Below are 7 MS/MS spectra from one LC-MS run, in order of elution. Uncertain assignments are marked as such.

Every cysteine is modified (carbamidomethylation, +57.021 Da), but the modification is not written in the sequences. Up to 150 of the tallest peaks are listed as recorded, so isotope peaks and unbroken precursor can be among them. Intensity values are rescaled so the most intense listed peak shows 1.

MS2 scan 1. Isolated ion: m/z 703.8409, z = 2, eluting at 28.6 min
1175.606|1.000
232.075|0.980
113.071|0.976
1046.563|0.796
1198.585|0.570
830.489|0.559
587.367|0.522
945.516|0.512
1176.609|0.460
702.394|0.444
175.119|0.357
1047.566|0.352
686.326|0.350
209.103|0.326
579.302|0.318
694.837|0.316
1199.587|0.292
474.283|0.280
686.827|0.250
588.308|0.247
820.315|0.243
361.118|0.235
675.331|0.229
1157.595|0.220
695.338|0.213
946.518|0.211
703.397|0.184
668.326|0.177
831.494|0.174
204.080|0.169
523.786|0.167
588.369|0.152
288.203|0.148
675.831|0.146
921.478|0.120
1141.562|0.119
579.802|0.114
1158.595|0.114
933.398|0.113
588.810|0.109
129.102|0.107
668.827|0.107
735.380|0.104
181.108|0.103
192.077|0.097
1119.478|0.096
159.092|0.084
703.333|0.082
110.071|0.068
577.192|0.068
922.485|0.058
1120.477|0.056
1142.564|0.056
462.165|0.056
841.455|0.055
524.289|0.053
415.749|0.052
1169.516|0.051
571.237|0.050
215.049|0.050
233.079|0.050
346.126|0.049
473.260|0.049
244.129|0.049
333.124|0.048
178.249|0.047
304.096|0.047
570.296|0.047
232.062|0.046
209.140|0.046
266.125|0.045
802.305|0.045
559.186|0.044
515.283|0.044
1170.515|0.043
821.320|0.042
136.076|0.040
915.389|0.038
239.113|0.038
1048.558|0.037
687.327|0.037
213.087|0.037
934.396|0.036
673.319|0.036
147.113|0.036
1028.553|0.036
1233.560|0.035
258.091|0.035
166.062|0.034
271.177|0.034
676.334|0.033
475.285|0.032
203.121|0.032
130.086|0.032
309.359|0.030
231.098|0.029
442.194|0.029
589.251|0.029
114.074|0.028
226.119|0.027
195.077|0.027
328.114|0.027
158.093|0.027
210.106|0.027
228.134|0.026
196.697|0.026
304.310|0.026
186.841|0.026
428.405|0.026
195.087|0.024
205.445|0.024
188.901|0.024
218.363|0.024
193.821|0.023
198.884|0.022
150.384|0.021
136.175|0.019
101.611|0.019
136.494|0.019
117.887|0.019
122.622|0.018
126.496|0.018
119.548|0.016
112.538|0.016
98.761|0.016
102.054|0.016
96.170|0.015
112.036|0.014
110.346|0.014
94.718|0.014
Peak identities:
175.119: y1
288.203: y2
474.283: y3
587.367: y4
830.489: y6
415.749: y6^2
945.516: y7
473.260: y7^2
1046.563: y8
523.786: y8^2
1175.606: y9
588.308: y9^2
232.075: b2
361.118: b3
462.165: b4
577.192: b5
820.315: b7
933.398: b8
1119.478: b9
158.093: y1-17
271.177: y2-17
1028.553: y8-18
1157.595: y9-18
579.302: y9-18^2
559.186: b5-18
802.305: b7-18
915.389: b8-18
204.080: a2
333.124: a3
694.837: p-18^2
213.087: int ET-18
231.098: int ET
244.129: int DK
328.114: int ETD-18
346.126: int ETD
102.054: imm(E)
159.092: imm(W)
233.079: b2 iso1
475.285: y3 iso1
524.289: y8^2 iso1
579.802: y9-18^2 iso1
588.369: y4 iso1
588.810: y9^2 iso1
695.338: p-18^2 iso1
821.320: b7 iso1
831.494: y6 iso1
934.396: b8 iso1
946.518: y7 iso1
1047.566: y8 iso1
1120.477: b9 iso1
1158.595: y9-18 iso1
1176.609: y9 iso1
Best hit: (carb)-GMETDKDIWIR [0.40]; or another sequence or form [0.60]

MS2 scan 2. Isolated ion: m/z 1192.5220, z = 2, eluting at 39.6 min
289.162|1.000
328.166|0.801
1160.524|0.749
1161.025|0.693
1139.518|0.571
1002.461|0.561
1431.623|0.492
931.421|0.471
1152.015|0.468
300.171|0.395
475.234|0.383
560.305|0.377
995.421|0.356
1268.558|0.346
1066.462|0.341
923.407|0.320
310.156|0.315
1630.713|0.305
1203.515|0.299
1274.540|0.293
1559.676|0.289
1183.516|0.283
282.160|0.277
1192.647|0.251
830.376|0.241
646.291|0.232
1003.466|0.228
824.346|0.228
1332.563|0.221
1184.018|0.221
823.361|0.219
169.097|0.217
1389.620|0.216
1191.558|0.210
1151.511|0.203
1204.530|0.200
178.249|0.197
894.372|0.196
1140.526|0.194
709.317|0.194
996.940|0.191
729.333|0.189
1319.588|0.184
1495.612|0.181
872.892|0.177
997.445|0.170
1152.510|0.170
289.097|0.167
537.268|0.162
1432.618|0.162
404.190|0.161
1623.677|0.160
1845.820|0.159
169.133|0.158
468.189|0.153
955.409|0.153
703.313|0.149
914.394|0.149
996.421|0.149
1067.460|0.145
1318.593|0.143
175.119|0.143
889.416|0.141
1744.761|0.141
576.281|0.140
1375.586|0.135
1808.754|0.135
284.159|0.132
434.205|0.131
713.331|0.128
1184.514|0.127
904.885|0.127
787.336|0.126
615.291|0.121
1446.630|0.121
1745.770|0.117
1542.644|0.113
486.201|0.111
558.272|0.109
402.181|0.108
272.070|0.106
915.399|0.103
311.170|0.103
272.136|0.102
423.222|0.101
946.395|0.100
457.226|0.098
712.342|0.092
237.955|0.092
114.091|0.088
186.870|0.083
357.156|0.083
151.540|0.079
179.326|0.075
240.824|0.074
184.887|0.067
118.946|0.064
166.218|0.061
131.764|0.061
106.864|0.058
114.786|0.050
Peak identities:
175.119: y1
289.162: y2
404.190: y3
646.291: y5
894.372: y7
995.421: y8
1066.462: y9
1203.515: y10
1332.563: y11
1495.612: y12
1623.677: y13
1808.754: y15
904.885: y15^2
955.409: y16^2
328.166: b2
475.234: b3
576.281: b4
889.416: b7
1318.593: b10
1389.620: b11
272.136: y2-17
830.376: y7-64
931.421: y8-64
1002.461: y9-64
1139.518: y10-64
1268.558: y11-64
1431.623: y12-64
1559.676: y13-64
1744.761: y15-64
1845.820: y16-64
923.407: y16-64^2
946.395: y16-18^2
310.156: b2-18
457.226: b3-18
558.272: b4-18
615.291: b5-18
114.091: a1
300.171: a2
1160.524: p-64^2
1183.516: p-18^2
434.205: int FTGQ
996.421: y8 iso1
1003.466: y9-64 iso1
1067.460: y9 iso1
1140.526: y10-64 iso1
1161.025: p-64^2 iso1
1184.018: p-18^2 iso1
1184.514: p-18^2 iso2
1319.588: b10 iso1
1432.618: y12-64 iso1
1745.770: y15-64 iso1
Best hit: (ac)-VWFTGQQYEHATTM(ox)NQDNR [0.90]
Mass error: +0.3 ppm | Backbone bonds with an ion: 14 of 18 | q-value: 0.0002 | Stretches of unproven order: V1-W2, G5-Q6, T13-M14, N15-Q16

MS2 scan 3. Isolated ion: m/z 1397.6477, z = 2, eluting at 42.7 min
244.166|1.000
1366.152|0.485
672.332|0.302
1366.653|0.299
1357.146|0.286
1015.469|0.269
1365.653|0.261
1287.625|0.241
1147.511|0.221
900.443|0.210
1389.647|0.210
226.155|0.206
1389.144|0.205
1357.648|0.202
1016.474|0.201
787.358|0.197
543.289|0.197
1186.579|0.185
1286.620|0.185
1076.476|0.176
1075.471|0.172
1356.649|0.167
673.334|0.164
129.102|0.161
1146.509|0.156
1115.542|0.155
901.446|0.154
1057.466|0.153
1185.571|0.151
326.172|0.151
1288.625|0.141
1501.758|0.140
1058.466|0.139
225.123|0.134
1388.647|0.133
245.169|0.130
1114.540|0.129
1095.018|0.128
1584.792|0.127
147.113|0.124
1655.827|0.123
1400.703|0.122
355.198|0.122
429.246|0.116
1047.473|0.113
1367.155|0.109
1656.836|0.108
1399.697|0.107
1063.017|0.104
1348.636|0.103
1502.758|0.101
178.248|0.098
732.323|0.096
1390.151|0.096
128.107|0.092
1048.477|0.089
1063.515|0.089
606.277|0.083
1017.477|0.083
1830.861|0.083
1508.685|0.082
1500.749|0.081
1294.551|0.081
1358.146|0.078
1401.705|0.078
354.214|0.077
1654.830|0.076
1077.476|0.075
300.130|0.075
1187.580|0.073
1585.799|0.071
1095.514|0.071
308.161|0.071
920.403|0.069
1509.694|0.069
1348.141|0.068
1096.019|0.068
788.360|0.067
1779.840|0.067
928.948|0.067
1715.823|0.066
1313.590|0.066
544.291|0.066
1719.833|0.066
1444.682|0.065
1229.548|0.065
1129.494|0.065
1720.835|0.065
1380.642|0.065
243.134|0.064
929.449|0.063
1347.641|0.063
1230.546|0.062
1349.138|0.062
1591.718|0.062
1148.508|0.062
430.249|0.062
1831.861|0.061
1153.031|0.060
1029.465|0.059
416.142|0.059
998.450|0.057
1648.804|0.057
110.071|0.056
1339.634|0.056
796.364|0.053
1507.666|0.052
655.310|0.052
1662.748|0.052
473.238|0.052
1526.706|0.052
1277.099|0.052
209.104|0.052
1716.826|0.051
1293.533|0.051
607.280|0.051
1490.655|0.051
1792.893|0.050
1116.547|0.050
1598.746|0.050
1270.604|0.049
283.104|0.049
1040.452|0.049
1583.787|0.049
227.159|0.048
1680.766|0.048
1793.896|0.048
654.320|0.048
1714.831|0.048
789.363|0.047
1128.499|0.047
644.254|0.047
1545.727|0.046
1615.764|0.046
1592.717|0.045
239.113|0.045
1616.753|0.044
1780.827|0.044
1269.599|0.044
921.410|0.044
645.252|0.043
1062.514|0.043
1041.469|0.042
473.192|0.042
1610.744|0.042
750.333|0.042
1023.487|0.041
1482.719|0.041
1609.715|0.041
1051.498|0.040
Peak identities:
147.113: y1
244.166: y2
429.246: y4
543.289: y5
672.332: y6
787.358: y7
900.443: y8
1015.469: y9
1114.540: y10
1185.571: y11
1286.620: y12
1399.697: y13
1500.749: y14
1076.476: b10
1147.511: b11
1294.551: b12
1508.685: b14
1609.715: b15
1680.766: b16
1779.840: b17
226.155: y2-18
354.214: y3-18
355.198: y3-17
654.320: y6-18
655.310: y6-17
998.450: y9-17
1269.599: y12-17
1482.719: y14-18
1583.787: y15-64
1654.830: y16-64
1129.494: b11-18
1230.546: b12-64
1490.655: b14-18
1545.727: b15-64
1591.718: b15-18
796.364: b15-18^2
1616.753: b16-64
1662.748: b16-18
1715.823: b17-64
1830.861: b18-64
129.102: a1
1048.477: a10
1365.653: p-64^2
1388.647: p-18^2
209.104: int HA
239.113: int TH
300.130: int NGQ
416.142: int DENG
110.071: imm(H)
227.159: y2-18 iso1
245.169: y2 iso1
430.249: y4 iso1
544.291: y5 iso1
673.334: y6 iso1
788.360: y7 iso1
789.363: y7 iso2
901.446: y8 iso1
1016.474: y9 iso1
1017.477: y9 iso2
1077.476: b10 iso1
1115.542: y10 iso1
1116.547: y10 iso2
1148.508: b11 iso1
1186.579: y11 iso1
1187.580: y11 iso2
1270.604: y12-17 iso1
1287.625: y12 iso1
1288.625: y12 iso2
1366.152: p-64^2 iso1
1366.653: p-64^2 iso2
1367.155: p-64^2 iso3
1389.144: p-18^2 iso1
1389.647: p-18^2 iso2
1390.151: p-18^2 iso3
1400.703: y13 iso1
1401.705: y13 iso2
1501.758: y14 iso1
1502.758: y14 iso2
1509.694: b14 iso1
1592.717: b15-18 iso1
1655.827: y16-64 iso1
1656.836: y16-64 iso2
1716.826: b17-64 iso1
1831.861: b18-64 iso1
Best hit: (carb)-ISTFDSGSTHAM(ox)TLTAVDLDENGQPK [0.65]; or another sequence or form [0.35]

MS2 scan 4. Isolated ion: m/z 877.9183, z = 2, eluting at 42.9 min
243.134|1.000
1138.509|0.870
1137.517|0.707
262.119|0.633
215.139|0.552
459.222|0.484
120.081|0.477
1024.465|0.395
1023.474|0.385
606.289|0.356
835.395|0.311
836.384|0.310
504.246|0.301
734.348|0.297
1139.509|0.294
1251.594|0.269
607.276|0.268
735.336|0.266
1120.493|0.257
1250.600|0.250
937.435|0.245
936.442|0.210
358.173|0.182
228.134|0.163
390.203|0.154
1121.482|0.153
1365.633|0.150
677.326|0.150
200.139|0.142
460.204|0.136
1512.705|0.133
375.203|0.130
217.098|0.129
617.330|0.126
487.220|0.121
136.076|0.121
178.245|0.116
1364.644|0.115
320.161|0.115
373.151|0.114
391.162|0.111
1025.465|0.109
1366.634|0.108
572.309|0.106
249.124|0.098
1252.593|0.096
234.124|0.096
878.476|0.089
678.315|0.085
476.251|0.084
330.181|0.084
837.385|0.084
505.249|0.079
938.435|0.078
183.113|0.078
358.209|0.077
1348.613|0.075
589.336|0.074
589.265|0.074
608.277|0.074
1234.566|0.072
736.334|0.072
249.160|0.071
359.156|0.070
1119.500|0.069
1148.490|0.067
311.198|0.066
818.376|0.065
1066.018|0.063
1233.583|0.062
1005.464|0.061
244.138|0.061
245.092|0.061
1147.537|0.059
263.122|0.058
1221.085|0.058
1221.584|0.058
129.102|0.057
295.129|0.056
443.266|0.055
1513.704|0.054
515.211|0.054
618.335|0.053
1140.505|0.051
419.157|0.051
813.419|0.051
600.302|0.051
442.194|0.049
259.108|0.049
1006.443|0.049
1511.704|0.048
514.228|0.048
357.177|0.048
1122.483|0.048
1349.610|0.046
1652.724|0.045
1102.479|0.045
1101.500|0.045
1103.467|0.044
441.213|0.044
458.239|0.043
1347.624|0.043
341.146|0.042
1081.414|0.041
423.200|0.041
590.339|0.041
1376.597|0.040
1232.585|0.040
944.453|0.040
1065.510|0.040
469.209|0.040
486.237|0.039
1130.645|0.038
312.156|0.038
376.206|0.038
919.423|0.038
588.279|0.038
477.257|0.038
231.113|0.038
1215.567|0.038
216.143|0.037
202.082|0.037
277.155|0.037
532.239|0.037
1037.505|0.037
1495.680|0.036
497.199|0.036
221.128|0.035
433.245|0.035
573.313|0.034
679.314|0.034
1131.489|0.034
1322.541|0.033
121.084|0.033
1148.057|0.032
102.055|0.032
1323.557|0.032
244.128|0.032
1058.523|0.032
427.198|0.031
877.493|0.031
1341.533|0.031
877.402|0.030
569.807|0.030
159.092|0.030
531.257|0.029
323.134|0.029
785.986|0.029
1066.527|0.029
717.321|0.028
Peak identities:
359.156: y3
460.204: y4
607.276: y5
678.315: y6
735.336: y7
836.384: y8
937.435: y9
469.209: y9^2
1024.465: y10
1138.509: y11
1251.594: y12
1365.633: y13
1512.705: y14
243.134: b2
390.203: b3
504.246: b4
617.330: b5
129.102: y1-18
244.128: y2-18
341.146: y3-18
442.194: y4-18
589.265: y5-18
717.321: y7-18
818.376: y8-18
919.423: y9-18
1006.443: y10-18
1120.493: y11-18
1121.482: y11-17
1233.583: y12-18
1234.566: y12-17
1347.624: y13-18
1348.613: y13-17
1495.680: y14-17
486.237: b4-18
487.220: b4-17
600.302: b5-17
215.139: a2
476.251: a4
589.336: a5
200.139: int NI-28
202.082: int NS
221.128: int FT-28
228.134: int NI
231.113: int FT-18
234.124: int FN-28
249.124: int FT
262.119: int FN
320.161: int AFT
373.151: int EFN-18
375.203: int FNI
391.162: int EFN
102.055: imm(E)
120.081: imm(F)
121.084: imm(F) iso1
216.143: a2 iso1
244.138: b2 iso1
263.122: int FN iso1
376.206: int FNI iso1
477.257: a4 iso1
505.249: b4 iso1
590.339: a5 iso1
608.277: y5 iso1
618.335: b5 iso1
679.314: y6 iso1
736.334: y7 iso1
837.385: y8 iso1
938.435: y9 iso1
1025.465: y10 iso1
1122.483: y11-17 iso1
1139.509: y11 iso1
1140.505: y11 iso2
1252.593: y12 iso1
1349.610: y13-17 iso1
1366.634: y13 iso1
1513.704: y14 iso1
Best hit: LEFNINSTTGAFTN(-nh3)DK [0.75]; or another sequence or form [0.25]

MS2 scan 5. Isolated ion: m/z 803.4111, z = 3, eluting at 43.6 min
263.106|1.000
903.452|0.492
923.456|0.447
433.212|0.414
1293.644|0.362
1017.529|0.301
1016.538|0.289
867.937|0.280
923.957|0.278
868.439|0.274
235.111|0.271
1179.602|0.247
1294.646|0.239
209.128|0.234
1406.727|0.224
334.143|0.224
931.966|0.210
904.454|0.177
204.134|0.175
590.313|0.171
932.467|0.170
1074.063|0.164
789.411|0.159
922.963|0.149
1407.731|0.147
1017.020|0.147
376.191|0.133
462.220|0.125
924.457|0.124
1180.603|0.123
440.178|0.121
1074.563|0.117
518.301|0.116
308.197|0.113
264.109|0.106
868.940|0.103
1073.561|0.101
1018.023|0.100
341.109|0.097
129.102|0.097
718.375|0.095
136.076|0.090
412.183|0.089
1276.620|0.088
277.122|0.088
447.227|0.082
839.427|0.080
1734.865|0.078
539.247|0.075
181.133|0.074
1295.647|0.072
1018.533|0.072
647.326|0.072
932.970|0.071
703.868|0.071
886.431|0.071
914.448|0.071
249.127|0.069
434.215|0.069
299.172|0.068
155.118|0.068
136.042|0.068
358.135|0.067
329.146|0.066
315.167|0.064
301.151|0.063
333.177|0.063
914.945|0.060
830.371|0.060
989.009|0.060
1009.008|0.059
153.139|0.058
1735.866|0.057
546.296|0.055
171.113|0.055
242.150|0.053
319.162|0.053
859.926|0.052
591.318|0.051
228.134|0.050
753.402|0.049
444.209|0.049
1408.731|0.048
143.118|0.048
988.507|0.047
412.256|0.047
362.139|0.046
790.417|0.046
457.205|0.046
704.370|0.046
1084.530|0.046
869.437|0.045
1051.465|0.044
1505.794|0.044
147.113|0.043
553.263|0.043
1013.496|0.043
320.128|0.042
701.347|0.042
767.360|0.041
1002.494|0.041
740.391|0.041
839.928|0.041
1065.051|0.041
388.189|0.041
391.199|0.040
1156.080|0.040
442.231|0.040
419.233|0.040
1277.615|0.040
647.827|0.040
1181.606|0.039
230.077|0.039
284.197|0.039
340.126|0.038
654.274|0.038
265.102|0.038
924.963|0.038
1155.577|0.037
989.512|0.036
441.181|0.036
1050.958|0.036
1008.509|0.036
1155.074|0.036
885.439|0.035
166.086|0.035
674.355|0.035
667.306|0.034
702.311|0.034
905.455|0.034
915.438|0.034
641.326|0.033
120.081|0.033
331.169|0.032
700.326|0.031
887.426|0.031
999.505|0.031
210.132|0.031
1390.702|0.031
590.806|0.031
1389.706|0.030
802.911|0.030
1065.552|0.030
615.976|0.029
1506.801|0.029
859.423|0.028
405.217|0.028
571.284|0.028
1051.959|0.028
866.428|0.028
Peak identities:
147.113: y1
204.134: y2
333.177: y3
462.220: y4
590.313: y5
718.375: y6
789.411: y7
903.452: y8
1016.538: y9
1179.602: y10
1293.644: y11
647.326: y11^2
1406.727: y12
703.868: y12^2
753.402: y13^2
839.427: y15^2
1734.865: y16
867.937: y16^2
931.966: y17^2
988.507: y18^2
1017.020: y19^2
1073.561: y20^2
1155.074: y21^2
263.106: b2
376.191: b3
433.212: b4
546.296: b5
674.355: b6
1002.494: b10
129.102: y1-18
315.167: y3-18
444.209: y4-18
701.347: y6-17
885.439: y8-18
886.431: y8-17
999.505: y9-17
1276.620: y11-17
1389.706: y12-17
859.423: y16-17^2
922.963: y17-18^2
923.456: y17-17^2
1008.509: y19-17^2
1065.051: y20-17^2
235.111: a2
405.217: a4
518.301: a5
143.118: int LG-28
171.113: int LG
228.134: int LN
230.077: int GGD
242.150: int IQ
249.127: int M(diox)L-28
277.122: int M(diox)L
284.197: int LGI
299.172: int GIQ
329.146: int GGDV
334.143: int M(diox)LG
358.135: int QGGD
391.199: int LNY
412.256: int LGIQ
442.231: int DVLN
447.227: int M(diox)LGI
136.076: imm(Y)
264.109: b2 iso1
434.215: b4 iso1
591.318: y5 iso1
647.827: y11^2 iso1
704.370: y12^2 iso1
790.417: y7 iso1
839.928: y15^2 iso1
859.926: y16-17^2 iso1
868.439: y16^2 iso1
868.940: y16^2 iso2
869.437: y16^2 iso3
904.454: y8 iso1
905.455: y8 iso2
923.957: y17-17^2 iso1
924.457: y17-17^2 iso2
924.963: y17-17^2 iso3
932.467: y17^2 iso1
932.970: y17^2 iso2
989.009: y18^2 iso1
989.512: y18^2 iso2
1009.008: y19-17^2 iso1
1017.529: y19^2 iso1
1018.023: y19^2 iso2
1018.533: y19^2 iso3
1065.552: y20-17^2 iso1
1074.063: y20^2 iso1
1074.563: y20^2 iso2
1155.577: y21^2 iso1
1156.080: y21^2 iso2
1180.603: y10 iso1
1181.606: y10 iso2
1277.615: y11-17 iso1
1294.646: y11 iso1
1295.647: y11 iso2
1390.702: y12-17 iso1
1407.731: y12 iso1
1408.731: y12 iso2
1735.866: y16 iso1
Best hit: VM(diox)LGIQGGDVLNYINAQKEEGK [0.90]
Mass error: +2.5 ppm | Backbone bonds with an ion: 20 of 21 | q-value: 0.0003 | Stretches of unproven order: G8-D9

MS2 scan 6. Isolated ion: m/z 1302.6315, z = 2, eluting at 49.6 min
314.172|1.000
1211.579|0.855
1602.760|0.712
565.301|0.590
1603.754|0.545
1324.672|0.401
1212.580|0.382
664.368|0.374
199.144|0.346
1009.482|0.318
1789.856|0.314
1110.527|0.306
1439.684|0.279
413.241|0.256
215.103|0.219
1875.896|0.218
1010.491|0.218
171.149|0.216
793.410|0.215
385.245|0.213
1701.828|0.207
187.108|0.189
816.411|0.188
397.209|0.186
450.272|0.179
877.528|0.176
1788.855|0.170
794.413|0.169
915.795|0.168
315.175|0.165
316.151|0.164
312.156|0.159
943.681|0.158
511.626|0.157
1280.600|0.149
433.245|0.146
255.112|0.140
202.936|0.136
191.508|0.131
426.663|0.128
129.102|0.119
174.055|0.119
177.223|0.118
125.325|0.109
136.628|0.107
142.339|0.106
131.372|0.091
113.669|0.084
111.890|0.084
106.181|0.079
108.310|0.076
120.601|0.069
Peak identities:
450.272: y3
565.301: y4
664.368: y5
793.410: y6
1009.482: y8
1110.527: y9
1211.579: y10
1324.672: y11
1439.684: y12
1602.760: y13
1701.828: y14
1788.855: y15
1875.896: y16
199.144: b2
314.172: b3
413.241: b4
816.411: b8
1280.600: b12
129.102: y1-18
433.245: y3-17
171.149: a2
385.245: a4
187.108: int SV
215.103: int VD
316.151: int DVT
315.175: b3 iso1
794.413: y6 iso1
1010.491: y8 iso1
1212.580: y10 iso1
1603.754: y13 iso1
1789.856: y15 iso1
Best hit: VVDVTTNSSVYDITTSEEVDW(kyn)LK [0.90]
Mass error: -0.2 ppm | Backbone bonds with an ion: 16 of 22 | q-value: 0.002 | Stretches of unproven order: T5-N7, S16-E17, W21-K23

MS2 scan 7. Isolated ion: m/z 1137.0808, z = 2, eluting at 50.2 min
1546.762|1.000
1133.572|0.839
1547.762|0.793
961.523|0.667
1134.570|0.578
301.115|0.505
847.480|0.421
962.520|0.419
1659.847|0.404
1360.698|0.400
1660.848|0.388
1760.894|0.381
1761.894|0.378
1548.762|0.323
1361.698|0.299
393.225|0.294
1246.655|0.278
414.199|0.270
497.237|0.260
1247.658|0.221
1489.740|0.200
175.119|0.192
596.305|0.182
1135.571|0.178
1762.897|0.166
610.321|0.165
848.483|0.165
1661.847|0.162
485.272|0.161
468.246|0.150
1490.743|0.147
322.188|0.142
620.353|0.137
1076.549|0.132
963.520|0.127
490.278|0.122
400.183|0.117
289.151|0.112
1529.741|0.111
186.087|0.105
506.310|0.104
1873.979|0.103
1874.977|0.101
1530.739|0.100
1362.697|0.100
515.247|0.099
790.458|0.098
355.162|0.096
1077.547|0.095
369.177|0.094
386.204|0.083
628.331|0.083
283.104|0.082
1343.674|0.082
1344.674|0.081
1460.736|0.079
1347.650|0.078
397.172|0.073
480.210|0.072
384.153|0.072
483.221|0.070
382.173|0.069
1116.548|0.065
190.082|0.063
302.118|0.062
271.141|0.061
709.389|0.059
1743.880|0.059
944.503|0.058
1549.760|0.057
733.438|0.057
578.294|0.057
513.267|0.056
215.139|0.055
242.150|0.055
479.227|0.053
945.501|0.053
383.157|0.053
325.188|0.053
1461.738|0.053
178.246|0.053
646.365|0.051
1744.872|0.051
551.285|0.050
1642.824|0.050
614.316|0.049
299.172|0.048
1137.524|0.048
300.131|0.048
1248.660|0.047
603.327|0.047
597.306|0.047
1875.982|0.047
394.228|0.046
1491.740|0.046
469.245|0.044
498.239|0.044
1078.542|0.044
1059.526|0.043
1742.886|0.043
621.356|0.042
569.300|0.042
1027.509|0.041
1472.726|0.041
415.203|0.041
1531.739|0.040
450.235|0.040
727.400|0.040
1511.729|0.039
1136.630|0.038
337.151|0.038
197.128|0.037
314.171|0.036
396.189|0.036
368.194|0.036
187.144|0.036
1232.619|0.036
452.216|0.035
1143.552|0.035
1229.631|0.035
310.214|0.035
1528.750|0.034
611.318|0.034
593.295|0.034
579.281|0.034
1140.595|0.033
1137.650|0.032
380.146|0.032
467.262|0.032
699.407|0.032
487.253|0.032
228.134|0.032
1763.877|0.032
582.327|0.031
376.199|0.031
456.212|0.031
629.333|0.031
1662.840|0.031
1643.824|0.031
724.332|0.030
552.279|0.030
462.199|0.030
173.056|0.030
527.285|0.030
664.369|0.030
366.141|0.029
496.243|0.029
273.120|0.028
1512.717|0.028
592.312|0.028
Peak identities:
175.119: y1
322.188: y2
393.225: y3
506.310: y4
620.353: y5
733.438: y6
790.458: y7
847.480: y8
961.523: y9
1076.549: y10
1133.572: y11
1246.655: y12
1360.698: y13
1489.740: y14
1546.762: y15
1659.847: y16
1760.894: y17
1873.979: y18
400.183: b4
513.267: b5
614.316: b6
727.400: b7
1027.509: b10
1140.595: b11
376.199: y3-17
603.327: y5-17
944.503: y9-17
1059.526: y10-17
1116.548: y11-17
1229.631: y12-17
1343.674: y13-17
1472.726: y14-17
1528.750: y15-18
1529.741: y15-17
1642.824: y16-17
1742.886: y17-18
1743.880: y17-17
382.173: b4-18
383.157: b4-17
496.243: b5-17
596.305: b6-18
709.389: b7-18
485.272: a5
699.407: a7
173.056: int N(deam)G
186.087: int GQ
187.144: int LT-28
197.128: int LT-18
215.139: int LT
228.134: int NI
242.150: int QL
299.172: int GQL
301.115: int N(deam)GQ
414.199: int N(deam)GQL
302.118: int N(deam)GQ iso1
394.228: y3 iso1
415.203: int N(deam)GQL iso1
597.306: b6-18 iso1
621.356: y5 iso1
848.483: y8 iso1
945.501: y9-17 iso1
962.520: y9 iso1
963.520: y9 iso2
1077.547: y10 iso1
1078.542: y10 iso2
1134.570: y11 iso1
1135.571: y11 iso2
1247.658: y12 iso1
1248.660: y12 iso2
1344.674: y13-17 iso1
1361.698: y13 iso1
1362.697: y13 iso2
1490.743: y14 iso1
1491.740: y14 iso2
1530.739: y15-17 iso1
1531.739: y15-17 iso2
1547.762: y15 iso1
1548.762: y15 iso2
1549.760: y15 iso3
1643.824: y16-17 iso1
1660.848: y16 iso1
1661.847: y16 iso2
1662.840: y16 iso3
1744.872: y17-17 iso1
1761.894: y17 iso1
1762.897: y17 iso2
1874.977: y18 iso1
1875.982: y18 iso2
Best hit: VN(deam)GQLTLGENIGDNGGLNIAFR [0.75]; or VNGQ(deam)LTLGENIGDNGGLNIAFR [0.20]

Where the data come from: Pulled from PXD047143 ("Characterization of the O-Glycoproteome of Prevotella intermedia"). Source species: Prevotella intermedia ATCC 25611 = DSM 20706. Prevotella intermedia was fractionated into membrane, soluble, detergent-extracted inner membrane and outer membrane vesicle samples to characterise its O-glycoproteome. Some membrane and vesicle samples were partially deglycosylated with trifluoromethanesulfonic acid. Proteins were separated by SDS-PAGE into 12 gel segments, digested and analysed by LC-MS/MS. Experimental condition: strain: ATCC 25611. For digestion, trypsin was used. Recorded on Orbitrap Fusion Lumos.